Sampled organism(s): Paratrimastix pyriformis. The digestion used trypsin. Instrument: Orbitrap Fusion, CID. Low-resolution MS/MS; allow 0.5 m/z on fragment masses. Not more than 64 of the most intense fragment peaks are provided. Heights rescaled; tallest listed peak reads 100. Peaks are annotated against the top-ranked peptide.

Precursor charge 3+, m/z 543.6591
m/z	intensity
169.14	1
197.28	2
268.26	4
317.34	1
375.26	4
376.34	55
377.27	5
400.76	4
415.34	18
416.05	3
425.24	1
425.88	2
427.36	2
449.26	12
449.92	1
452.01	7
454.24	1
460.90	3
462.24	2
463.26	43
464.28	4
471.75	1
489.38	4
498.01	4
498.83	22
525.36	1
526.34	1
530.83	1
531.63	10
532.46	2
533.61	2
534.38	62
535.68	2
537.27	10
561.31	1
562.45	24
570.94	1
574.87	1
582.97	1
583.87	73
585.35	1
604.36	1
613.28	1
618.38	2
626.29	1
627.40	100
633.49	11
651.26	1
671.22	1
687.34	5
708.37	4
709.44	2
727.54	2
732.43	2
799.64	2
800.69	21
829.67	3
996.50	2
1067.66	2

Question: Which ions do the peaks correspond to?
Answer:
- b11 2+, 627.40
- b10 2+, 583.87
- b9 2+, 534.38
- y1, 376.34
- y2, 463.26
- y3, 562.45
- b8 2+, 498.83
- b6, 800.69
- y6 2+, 415.34
- b7 2+, 449.26
- y4, 633.49
- y1 13C, 377.27
- b5, 687.34
- b6 2+, 400.76
- y2 13C, 464.28
- y6, 829.67
- b8, 996.50
- y5, 732.43

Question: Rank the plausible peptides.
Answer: {"[+229.1629]-SPSADLPVAVSK[+229.1629]": 0.99}